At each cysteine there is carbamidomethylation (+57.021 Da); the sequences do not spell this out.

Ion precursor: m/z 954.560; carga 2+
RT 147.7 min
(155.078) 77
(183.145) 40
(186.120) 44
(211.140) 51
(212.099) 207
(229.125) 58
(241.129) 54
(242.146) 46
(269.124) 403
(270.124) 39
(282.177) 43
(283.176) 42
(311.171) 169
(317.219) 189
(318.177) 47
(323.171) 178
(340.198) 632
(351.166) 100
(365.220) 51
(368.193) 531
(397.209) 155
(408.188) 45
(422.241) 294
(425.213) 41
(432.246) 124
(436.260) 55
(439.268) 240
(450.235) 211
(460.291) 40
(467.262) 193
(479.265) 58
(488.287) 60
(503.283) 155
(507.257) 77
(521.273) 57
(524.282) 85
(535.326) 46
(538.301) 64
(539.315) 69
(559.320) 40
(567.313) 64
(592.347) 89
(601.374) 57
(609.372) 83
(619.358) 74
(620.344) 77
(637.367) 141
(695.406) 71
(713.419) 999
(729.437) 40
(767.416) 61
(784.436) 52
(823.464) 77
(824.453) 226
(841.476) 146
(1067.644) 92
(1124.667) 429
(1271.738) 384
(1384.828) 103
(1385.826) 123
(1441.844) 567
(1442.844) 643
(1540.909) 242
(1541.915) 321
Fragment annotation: 241.129 [a3+] | 269.124 [b3+] | 311.171 [int PNV] | 317.219 [y3+] | 340.198 [a4+] | 351.166 [b4-NH3+] | 368.193 [b4+] | 397.209 [int PLAD] | 432.246 [y4+] | 439.268 [a5+] | 450.235 [b5-NH3+] | 467.262 [b5+] | 503.283 [y5+] | 507.257 [b6-NH3+] | 524.282 [b6+] | 567.313 [int PLADGL] | 609.372 [a7+] | 619.358 [b7-H2O+] | 620.344 [b7-NH3+] | 637.367 [b7+] | 695.406 [y7-H2O+] | 713.419 [y7+] | 767.416 [b8-NH3+] | 784.436 [b8+] | 823.464 [y8-H2O+] | 824.453 [y8-NH3+] | 841.476 [y8+] | 1124.667 [y11+] | 1271.738 [y12+] | 1384.828 [y13+] | 1385.826 [y13+ 13C] | 1441.844 [y14+] | 1442.844 [y14+ 13C] | 1540.909 [y15+] | 1541.915 [y15+ 13C]
What it could be:
#1 GPNVVGIFGLLQPLADGLK (confidence 50%)
#2 GPNVVGLFGLLQPLADGLK (confidence 50%)

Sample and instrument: Proteins were subjected to digestion with trypsin. Acquisition instrument: Q Exactive.